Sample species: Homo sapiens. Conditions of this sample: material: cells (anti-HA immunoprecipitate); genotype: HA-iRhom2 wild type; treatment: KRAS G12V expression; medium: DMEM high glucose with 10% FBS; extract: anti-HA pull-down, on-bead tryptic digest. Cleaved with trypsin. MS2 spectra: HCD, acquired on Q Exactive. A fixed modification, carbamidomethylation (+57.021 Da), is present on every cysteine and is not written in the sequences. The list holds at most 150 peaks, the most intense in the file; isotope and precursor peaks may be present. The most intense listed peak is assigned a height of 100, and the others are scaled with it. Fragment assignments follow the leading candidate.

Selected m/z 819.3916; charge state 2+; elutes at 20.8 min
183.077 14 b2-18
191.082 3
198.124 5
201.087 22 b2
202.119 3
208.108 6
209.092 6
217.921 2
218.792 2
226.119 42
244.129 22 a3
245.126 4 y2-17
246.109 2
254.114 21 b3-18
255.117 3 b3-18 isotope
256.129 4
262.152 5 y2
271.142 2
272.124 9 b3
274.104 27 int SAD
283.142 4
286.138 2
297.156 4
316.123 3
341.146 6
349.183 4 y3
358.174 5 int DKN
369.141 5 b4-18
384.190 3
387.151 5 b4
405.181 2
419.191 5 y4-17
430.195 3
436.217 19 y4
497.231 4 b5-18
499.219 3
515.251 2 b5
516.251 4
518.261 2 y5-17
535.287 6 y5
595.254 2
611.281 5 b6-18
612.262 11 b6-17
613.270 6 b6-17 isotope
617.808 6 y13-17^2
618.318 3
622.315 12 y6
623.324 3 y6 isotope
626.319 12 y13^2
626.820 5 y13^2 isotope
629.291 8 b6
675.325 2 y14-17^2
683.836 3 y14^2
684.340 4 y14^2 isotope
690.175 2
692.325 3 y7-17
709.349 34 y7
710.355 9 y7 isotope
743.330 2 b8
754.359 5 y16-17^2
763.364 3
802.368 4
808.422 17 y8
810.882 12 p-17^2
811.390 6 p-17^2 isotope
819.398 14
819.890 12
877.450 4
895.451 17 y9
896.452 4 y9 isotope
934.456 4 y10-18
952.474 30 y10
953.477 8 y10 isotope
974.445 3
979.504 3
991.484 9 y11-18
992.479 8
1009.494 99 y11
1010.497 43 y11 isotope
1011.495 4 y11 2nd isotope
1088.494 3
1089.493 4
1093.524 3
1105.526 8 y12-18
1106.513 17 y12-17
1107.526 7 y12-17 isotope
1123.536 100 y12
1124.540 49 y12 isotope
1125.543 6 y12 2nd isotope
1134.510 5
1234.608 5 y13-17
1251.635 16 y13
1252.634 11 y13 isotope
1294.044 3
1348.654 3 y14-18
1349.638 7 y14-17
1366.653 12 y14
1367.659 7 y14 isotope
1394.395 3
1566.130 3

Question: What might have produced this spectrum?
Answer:
1. (+42.01)-ASADKNGGSVSSVSSSR - almost certain

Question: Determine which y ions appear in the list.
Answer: y2, y3, y4, y5, y6, y7, y8, y9, y10, y11, y12, y13 and y14.

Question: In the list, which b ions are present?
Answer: b2, b3, b4, b5, b6 and b8.

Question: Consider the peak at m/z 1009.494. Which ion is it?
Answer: m/z 1009.494 corresponds to y11, i.e. the last 11 residues (GGSVSSVSSSR), charge 1+.